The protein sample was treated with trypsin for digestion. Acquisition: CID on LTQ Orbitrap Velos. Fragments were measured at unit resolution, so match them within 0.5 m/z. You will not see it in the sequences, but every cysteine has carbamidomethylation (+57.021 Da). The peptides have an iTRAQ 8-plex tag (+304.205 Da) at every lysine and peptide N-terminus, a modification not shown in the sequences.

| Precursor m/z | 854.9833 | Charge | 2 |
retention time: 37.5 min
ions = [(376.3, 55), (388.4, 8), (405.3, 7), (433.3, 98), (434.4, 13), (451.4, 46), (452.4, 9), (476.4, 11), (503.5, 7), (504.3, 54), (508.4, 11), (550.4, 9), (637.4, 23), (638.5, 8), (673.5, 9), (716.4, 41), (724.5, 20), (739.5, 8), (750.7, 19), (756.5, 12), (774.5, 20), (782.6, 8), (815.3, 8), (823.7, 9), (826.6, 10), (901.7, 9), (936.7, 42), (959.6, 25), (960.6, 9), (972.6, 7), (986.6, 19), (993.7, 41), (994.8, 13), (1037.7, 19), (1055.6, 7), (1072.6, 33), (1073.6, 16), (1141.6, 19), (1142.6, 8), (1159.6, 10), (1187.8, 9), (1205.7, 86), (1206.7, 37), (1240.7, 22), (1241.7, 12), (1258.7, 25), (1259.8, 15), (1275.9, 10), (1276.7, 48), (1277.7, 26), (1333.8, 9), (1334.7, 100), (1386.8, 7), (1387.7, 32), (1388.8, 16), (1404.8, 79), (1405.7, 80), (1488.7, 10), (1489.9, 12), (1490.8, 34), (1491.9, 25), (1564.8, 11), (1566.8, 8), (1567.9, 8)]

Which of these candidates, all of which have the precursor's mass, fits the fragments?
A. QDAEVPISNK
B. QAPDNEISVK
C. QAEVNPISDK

The peptide is QAPDNEISVK (B). Matched b and y ion counts: 5 for A, 14 for B and 7 for C.

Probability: 0.99
Fragment annotation: 405.3: a1, 433.3: b1, 434.4: b1 iso1, 451.4: y1, 452.4: y1 iso1, 476.4: a2, 504.3: b2, 550.4: y2, 637.4: y3, 638.5: y3 iso1, 716.4: b4, 750.7: y4, 959.6: b6, 960.6: b6 iso1, 993.7: y6, 994.8: y6 iso1, 1055.6: b7-NH3, 1072.6: b7, 1073.6: b7 iso1, 1141.6: b8-H2O, 1159.6: b8, 1187.8: y8-H2O, 1205.7: y8, 1206.7: y8 iso1, 1240.7: b9-H2O, 1241.7: b9-H2O iso1, 1258.7: b9, 1259.8: b9 iso1, 1276.7: y9, 1277.7: y9 iso1